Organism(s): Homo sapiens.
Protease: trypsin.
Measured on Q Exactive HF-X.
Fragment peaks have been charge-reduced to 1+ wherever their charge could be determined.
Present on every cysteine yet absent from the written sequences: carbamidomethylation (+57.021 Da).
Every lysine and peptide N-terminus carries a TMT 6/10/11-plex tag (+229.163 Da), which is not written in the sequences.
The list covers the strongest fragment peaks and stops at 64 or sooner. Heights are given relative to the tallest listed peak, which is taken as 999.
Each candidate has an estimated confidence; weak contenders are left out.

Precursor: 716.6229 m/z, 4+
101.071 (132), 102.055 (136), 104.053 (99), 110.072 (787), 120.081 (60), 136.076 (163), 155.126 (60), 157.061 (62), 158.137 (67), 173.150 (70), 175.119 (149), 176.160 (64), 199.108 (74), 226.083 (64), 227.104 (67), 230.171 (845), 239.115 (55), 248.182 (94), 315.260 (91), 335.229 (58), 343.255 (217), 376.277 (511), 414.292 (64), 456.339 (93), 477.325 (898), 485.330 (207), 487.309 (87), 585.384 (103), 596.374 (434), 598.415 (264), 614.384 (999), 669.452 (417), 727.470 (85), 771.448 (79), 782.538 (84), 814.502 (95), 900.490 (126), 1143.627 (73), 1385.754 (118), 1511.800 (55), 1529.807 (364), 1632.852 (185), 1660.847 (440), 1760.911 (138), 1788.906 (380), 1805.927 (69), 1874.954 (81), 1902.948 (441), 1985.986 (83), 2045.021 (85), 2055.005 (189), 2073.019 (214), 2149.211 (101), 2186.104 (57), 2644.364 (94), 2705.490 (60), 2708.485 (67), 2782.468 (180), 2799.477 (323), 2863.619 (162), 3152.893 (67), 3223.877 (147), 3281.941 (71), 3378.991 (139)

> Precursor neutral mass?
2862.462 Da, which is the difference m/z − 1.00728 multiplied by 4.

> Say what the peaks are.
y1+ +K	376.28
y2+ +T	477.33
y3+ +H	614.38
y4+ +I	727.47
y5+ +S	814.50
b1+ +L	343.26
b2+ +L	456.34
b3+ +E	585.38
b5+ +GE	771.45
b6+ +E	900.49
b8+ +SR	1143.63
b10+ +LE	1385.75
b12+ +SG	1529.81
b13+ +M	1660.85
b14+ +Q	1788.91
b15+ +N	1902.95
y3-H2O+	596.37
b12-H2O+	1511.80
b16-CH4SO+	1985.99
b17-CH4SO+	2073.02
b18-CH4SO+	2186.10
a1+	315.26
a13+	1632.85
a14+	1760.91
a15+	1874.95
internal HT	239.12
Imm-Q	101.07
Imm-E	102.06
Imm-M	104.05
Imm-H	110.07
intact tag	230.17

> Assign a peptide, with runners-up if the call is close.
LLEGEESRLESGMQNM(+15.99)SIHTK [highly likely, 85%]; alternatively LLEGEESRLESGM(+15.99)QNMSIHTK [less likely, 15%]
These differ only in where the modification sits.

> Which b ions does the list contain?
b1, b2, b3, b5, b6, b8, b10, b12, b13, b14 and b15.

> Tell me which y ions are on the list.
y1, y2, y3, y4 and y5.